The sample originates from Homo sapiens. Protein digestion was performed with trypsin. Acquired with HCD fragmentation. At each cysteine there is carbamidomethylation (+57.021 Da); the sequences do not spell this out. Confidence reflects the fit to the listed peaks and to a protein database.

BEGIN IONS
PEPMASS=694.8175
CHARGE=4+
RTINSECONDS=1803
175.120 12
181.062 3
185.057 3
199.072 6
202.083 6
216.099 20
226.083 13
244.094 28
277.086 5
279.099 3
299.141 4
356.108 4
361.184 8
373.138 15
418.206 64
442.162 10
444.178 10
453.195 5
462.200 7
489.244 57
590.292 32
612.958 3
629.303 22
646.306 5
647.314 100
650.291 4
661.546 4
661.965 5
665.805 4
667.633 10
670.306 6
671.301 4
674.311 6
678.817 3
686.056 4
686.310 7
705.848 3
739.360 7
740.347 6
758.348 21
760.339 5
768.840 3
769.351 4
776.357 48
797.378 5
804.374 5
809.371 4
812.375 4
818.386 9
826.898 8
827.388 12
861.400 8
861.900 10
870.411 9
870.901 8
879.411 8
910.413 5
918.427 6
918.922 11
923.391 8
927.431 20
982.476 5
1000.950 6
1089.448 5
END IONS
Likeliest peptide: NEEAQVHDKLNSGMVSNM(ox)EGTAGGER
Assignment confidence: likely
Also possible: NEEAQVHDKLNSGM(ox)VSNMEGTAGGER (long shot)
Protein match: tRNA-splicing endonuclease subunit Sen2 (TSEN2, Q8NCE0)
Protein positions: 144-169
Protein's organism: Homo sapiens
Ion assignments for the first candidate:
| m/z | ion |
|---|---|
| 647.314 | y7 |
| 418.206 | y4 |
| 489.244 | y5 |
| 776.357 | y8 |
| 590.292 | y6 |
| 244.094 | b2 |
| 629.303 | y7-H2O |
| 758.348 | y8-H2O |
| 927.431 | b17^2 |
| 216.099 | a2 |
| 373.138 | b3 |
| 226.083 | b2-H2O |
| 175.120 | y1 |
| 918.922 | b17-NH3^2 |
| 667.633 | b18^3 |
| 444.178 | b4 |
| 861.900 | b16-NH3^2 |
| 870.411 | b16^2 |
| 818.386 | b15-NH3^2 |
| 861.400 | b16-H2O^2 |
| 361.184 | y3 |
| 923.391 | b8 |
| 826.898 | b15^2 |
| 462.200 | b8^2 |
| 918.427 | b17-H2O^2 |
| 1000.950 | b18^2 |
| 202.083 | int(NS) |
| 277.086 | int(M(ox)E) |
| 453.195 | b8-H2O^2 |
| 671.301 | b6 |
| 356.108 | b3-NH3 |
| 768.840 | b14-NH3^2 |
| 678.817 | p-CH4SO^4 |